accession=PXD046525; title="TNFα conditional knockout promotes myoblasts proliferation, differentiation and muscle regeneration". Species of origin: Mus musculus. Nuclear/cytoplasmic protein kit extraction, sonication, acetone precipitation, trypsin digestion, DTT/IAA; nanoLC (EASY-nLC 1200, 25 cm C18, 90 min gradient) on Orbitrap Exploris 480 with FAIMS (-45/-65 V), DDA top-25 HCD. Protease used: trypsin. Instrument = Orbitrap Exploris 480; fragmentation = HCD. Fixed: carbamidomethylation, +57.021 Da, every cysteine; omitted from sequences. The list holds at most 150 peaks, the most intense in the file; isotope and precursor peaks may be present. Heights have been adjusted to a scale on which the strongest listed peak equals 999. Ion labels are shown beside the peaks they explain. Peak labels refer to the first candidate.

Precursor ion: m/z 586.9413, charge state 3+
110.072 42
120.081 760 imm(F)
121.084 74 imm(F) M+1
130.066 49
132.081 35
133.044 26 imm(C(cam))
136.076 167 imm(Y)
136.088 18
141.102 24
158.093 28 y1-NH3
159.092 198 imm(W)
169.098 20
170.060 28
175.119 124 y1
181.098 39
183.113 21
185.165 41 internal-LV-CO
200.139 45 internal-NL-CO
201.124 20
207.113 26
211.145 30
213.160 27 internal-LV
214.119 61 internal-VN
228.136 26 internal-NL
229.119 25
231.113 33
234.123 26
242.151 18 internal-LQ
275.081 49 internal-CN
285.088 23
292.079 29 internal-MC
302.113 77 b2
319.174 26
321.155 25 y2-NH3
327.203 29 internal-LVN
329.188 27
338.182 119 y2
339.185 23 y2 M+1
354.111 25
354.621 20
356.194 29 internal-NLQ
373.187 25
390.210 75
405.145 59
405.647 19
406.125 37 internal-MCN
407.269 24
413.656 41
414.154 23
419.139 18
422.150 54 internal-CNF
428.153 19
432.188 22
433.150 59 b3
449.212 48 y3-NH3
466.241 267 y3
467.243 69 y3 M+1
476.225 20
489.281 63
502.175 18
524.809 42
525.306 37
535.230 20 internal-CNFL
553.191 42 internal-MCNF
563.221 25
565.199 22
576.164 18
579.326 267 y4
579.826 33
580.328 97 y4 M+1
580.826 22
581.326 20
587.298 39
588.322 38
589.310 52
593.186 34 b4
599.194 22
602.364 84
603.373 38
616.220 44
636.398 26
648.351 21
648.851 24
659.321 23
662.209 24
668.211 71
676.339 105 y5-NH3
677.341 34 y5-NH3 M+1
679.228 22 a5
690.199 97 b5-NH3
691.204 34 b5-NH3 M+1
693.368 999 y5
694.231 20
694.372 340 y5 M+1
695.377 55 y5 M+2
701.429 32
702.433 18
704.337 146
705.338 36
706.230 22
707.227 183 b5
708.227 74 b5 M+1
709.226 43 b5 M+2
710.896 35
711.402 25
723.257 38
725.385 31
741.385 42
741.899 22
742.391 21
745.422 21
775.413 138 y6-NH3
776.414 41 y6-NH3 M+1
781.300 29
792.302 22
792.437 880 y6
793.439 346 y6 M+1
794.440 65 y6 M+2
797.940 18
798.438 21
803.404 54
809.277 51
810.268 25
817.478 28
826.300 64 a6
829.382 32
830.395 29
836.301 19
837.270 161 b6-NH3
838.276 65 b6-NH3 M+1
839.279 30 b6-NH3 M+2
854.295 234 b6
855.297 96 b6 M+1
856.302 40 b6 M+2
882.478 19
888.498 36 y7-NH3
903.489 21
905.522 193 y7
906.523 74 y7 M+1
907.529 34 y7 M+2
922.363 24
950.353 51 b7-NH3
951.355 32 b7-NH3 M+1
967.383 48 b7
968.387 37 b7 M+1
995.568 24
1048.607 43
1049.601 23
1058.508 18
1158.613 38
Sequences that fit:
1. WDMCNFLVNLQYR, 99%
Mods: only the fixed ones
Chemical formula: C79H115N21O21S2
Monoisotopic mass: 1757.8018 Da
Share of listed intensity explained: 73%
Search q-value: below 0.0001
Taxon: Mus musculus
Stretches of unproven order: W1-D2